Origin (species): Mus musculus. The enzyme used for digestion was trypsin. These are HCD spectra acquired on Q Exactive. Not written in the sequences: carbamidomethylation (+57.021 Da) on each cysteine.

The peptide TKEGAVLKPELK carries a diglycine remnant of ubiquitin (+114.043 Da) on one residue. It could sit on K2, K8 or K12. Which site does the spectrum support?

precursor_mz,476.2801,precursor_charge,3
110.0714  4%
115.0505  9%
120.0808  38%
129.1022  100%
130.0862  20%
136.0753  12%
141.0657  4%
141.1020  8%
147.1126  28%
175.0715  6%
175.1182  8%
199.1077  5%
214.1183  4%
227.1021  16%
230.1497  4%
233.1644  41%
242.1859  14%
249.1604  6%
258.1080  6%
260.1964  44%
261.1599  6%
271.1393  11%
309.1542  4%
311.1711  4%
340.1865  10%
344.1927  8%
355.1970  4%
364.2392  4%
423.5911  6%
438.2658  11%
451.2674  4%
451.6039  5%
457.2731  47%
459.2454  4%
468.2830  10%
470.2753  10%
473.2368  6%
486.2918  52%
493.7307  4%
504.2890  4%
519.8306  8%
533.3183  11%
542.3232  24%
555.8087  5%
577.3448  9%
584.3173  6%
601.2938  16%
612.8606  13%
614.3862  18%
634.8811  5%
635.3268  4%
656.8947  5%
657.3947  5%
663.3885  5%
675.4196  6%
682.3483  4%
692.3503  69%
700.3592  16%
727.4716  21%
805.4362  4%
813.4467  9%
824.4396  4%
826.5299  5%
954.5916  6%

The answer is K2, corresponding to TK(gg)EGAVLKPELK. Agreement with y10++ at 542.3232, y5 at 614.3862 and y6 at 727.4716 is found for K2 but not for K8. Take y1 at 147.1126, y2 at 260.1964 and y4 at 486.2918: this evidence fits K2 and not K12.

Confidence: 99%
Ion assignments:
147.1126 → y1
260.1964 → y2
486.2918 → y4
614.3862 → y5
727.4716 → y6
364.2392 → y6++
954.5916 → y9
542.3232 → y10++
663.3885 → y11++
344.1927 → b2
473.2368 → b3
601.2938 → b5
700.3592 → b6
813.4467 → b7
584.3173 → b10++
129.1022 → y1-H2O
130.0862 → y1-NH3
242.1859 → y2-H2O
468.2830 → y4-H2O
533.3183 → y10-H2O++
682.3483 → b6-H2O
470.2753 → p-H2O+++
258.1080 → internal EGA
340.1865 → internal PEL
355.1970 → internal KPE